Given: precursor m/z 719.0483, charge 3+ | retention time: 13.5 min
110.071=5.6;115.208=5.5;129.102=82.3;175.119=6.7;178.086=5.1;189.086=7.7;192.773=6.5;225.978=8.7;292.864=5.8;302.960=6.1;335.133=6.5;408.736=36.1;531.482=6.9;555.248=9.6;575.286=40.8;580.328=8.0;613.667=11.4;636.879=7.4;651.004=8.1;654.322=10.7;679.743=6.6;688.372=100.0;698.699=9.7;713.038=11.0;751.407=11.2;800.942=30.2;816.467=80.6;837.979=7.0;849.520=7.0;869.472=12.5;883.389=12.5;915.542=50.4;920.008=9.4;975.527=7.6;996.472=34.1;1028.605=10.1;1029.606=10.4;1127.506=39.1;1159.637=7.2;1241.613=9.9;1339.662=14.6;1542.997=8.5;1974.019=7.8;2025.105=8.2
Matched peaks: y1+ +R (175.119); y5+ (575.286); y6+ +L (688.372); y7+ +K (816.467); y7++ (408.736); y8+ +V (915.542); y9+ +L (1028.605); y10++ +M (580.328); y11++ +L (636.879); y13++ +ND (751.407); y14++ +V (800.942); y15++ +H (869.472); y16++ +T (920.008); y16+++ (613.667); b2+ +ST (189.086); b5+ +QTH (555.248); b6+ +V (654.322); b8+ +ND (883.389); b9+ +L (996.472); b10+ +M (1127.506); b12+ +LV (1339.662); p-H2O+++ (713.038); immonium H (110.071); y9+ iso1 (1029.606)
Ranking:
1. STQTHVNDLMLVKLNSQAR (99%)
Modifications: none; Elemental formula: C90H155N29O30S; Theoretical neutral mass: 2154.1215 Da; Error: +0.7 ppm; Matched intensity: 72%; Protein: Kallikrein-7 (KLK7, P49862); Position in protein: 105-123; Observed mass: 2154.123 Da; Stretches of unproven order: S1-T2, N7-D8, N15-A18

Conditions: Derived from Homo sapiens. Synthetic kallikrein peptides and digested biological samples (seminal plasma, sweat) analysed on Q Exactive Plus; KLK4 immunoenrichment of seminal plasma. Fragmentation by HCD.